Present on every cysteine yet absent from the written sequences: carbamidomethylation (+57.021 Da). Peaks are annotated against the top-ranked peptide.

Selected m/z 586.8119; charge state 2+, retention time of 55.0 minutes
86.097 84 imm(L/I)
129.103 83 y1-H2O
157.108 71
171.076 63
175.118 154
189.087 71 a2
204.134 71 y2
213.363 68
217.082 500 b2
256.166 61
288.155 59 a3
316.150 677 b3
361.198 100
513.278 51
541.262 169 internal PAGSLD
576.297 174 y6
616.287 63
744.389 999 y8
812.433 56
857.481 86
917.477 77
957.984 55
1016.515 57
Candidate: TDVLPAGSLDGK (0.90)
Mods: none; Precursor mass error: +0.7 ppm; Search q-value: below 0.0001

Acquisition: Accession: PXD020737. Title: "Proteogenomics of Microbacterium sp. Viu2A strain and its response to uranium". Taxonomy: Microbacterium sp. Enzyme used for proteolysis: trypsin. Instrument used: Q Exactive HF.